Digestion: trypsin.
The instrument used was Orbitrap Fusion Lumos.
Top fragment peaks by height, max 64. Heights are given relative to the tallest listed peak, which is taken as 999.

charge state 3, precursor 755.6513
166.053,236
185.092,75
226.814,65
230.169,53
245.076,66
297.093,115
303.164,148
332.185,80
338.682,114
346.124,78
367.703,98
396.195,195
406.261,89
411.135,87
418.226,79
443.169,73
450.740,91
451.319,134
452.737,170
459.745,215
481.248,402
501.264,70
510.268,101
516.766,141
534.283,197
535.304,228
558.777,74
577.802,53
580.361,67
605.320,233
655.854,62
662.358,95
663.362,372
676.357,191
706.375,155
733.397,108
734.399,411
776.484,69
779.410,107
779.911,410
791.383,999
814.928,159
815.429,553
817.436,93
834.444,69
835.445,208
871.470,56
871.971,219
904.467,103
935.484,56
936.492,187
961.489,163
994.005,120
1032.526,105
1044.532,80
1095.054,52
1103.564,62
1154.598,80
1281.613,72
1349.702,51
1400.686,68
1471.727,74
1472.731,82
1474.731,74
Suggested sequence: (+304.21)-NDAADLGAAGGMGGMGGM(+15.99)GGMM(+15.99) (30%); (+304.21)-NDAADLGAAGGM(+15.99)GGMGGMGGMM(+15.99) (30%); (+304.21)-NDAADLGAAGGMGGM(+15.99)GGMGGMM(+15.99) (30%); none of these (10%)
Fragment annotation, assuming the first:
y1	166.05
y2	297.09
y4	411.14
b2	534.28
b3	605.32
b4	676.36
b5	791.38
b6	904.47
b7	961.49
b8	1032.53
b9	1103.56
Probably mixed in: (+304.21)-TEQATTTDELAFTRPYGEQEK(+304.21) (4+, m/z 756.64): y1 451.32, b2 535.30, y2 580.36, b3 663.36, b4 734.40, b5 835.45, b6 936.49, y7 1154.60, b9 1281.61